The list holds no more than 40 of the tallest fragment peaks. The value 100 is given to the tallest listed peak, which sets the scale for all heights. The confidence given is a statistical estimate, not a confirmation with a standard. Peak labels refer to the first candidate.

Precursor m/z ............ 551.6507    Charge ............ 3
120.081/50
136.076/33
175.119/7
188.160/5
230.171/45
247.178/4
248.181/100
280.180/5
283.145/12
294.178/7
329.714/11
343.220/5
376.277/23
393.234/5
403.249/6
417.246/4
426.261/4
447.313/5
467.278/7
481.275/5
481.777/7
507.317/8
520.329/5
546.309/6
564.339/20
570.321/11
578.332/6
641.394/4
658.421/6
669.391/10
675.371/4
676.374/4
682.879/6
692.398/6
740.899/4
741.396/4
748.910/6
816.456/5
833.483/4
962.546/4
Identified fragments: imm F (120.081), whole tag (230.171), y1 (376.277), y3 (564.339), b3-NH3 (570.321), b4-NH3 (669.391), y2 (507.317), b3++ (294.178), y4 (692.398), b5-NH3 (816.456), b6++ (481.275), b5++ (417.246), y4-NH3 (675.371), b5 (833.483)
Peptide: (+229.16)-RNSVFQQGMK(+229.16) (confidence 99%)
Modifications: a TMT 6/10/11-plex tag on the N-terminus and a TMT 6/10/11-plex tag on K10 | Elemental formula: C66[13C]8H123N19[15N]2O19S | Cleavages seen: 6 of 9 | Residues the ladder does not order: R1-S3, V4-F5

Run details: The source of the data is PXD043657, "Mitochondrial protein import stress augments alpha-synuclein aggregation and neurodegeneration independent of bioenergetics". Sample organism: Mus musculus. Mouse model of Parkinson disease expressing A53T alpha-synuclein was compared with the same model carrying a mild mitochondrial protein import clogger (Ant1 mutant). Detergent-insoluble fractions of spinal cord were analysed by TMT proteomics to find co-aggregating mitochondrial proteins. Experimental condition: material: spinal cord, Triton X-100 insoluble fraction; extract: 0.5% Triton X-100 insoluble fraction. The enzyme used for digestion was trypsin. MS used: Orbitrap Fusion Lumos.